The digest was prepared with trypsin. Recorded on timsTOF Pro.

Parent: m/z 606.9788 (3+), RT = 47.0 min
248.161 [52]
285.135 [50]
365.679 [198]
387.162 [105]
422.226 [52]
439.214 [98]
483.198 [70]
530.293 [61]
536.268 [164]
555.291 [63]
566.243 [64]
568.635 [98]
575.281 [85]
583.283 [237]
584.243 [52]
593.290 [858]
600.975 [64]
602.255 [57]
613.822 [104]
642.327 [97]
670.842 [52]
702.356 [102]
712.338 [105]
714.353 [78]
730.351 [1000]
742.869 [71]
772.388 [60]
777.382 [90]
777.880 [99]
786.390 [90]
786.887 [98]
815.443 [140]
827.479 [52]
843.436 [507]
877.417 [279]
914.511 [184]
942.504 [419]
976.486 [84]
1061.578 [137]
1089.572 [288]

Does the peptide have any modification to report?
None to report.

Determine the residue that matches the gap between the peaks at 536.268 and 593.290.
Observed 57.022, residue mass 57.021, matched to glycine (G).

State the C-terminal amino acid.
That is lysine (K).

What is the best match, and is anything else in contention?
{"DDRPVFLVFHGGSGSTK": "99%"}

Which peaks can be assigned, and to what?
y2 248.16 | y6 536.27 | y7 593.29 | y9 877.42 | y9^2 439.21 | y10 976.49 | y15^3 530.29 | y16^3 568.64 | b3 387.16 | b5 583.28 | b6 730.35 | b6^2 365.68 | b7 843.44 | b7^2 422.23 | b8 942.50 | b9 1089.57 | b10^2 613.82 | b11^2 642.33 | b12^2 670.84 | b13^2 714.35 | b14^2 742.87 | b15^2 786.39 | y7-18 575.28 | b6-18 712.34 | b15-18^2 777.38 | a5 555.29 | a6 702.36 | a7 815.44 | a8 914.51 | a9 1061.58 | prec-18^3 600.98 | int FH 285.14 | b15-18^2 iso1 777.88 | b15^2 iso1 786.89